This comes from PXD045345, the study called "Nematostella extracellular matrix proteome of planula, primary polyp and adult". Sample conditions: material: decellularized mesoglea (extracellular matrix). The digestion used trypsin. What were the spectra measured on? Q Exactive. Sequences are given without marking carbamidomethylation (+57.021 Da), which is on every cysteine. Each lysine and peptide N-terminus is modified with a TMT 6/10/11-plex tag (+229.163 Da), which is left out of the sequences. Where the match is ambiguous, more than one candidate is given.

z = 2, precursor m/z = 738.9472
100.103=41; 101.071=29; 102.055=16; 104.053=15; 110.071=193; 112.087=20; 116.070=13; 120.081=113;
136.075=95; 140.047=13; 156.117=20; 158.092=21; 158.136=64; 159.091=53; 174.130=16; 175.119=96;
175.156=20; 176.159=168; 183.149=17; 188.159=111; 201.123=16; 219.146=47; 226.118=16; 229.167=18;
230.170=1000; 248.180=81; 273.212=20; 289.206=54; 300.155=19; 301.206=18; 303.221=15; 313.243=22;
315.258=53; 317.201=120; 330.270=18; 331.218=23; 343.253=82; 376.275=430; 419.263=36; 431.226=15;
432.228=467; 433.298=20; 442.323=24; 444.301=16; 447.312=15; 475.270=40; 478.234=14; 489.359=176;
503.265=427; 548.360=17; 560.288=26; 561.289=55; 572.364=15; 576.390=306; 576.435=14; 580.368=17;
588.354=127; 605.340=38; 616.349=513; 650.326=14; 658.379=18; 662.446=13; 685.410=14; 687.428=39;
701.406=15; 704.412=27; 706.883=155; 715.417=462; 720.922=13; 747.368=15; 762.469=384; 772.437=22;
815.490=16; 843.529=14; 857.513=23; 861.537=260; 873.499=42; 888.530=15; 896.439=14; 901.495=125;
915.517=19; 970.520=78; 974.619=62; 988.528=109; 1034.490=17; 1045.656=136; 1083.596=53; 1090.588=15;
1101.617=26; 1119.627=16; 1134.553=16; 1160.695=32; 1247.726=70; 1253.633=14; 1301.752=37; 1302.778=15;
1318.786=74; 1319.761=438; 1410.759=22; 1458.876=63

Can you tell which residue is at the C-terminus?
Lysine, written K.

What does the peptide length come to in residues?
Residues: 9.

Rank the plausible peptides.
1) SDAIVWSLK - confident, 99%

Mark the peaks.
{"W immonium": 159.091, "internal-SL": 201.123, "tag ion": 230.170, "a_1": 289.206, "internal-DAI": 300.155, "b_1": 317.201, "y_1": 376.275, "b_2": 432.228, "a_3": 475.270, "y_2": 489.359, "b_3": 503.265, "y_3": 576.390, "a_4": 588.354, "b_4": 616.349, "b_5": 715.417, "y_4": 762.469, "y_5-H2O": 843.529, "y_5": 861.537, "a_6": 873.499, "b_6": 901.495, "b_7-H2O": 970.520, "y_6": 974.619, "b_7": 988.528, "y_7": 1045.656, "b_8-H2O": 1083.596, "b_8": 1101.617, "y_8": 1160.695}

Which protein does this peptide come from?
CHAT domain-containing protein (NEMVEDRAFT_v1g205876, A7S2Q9), residues 1313 to 1321; number of other genes with the same peptide: 2.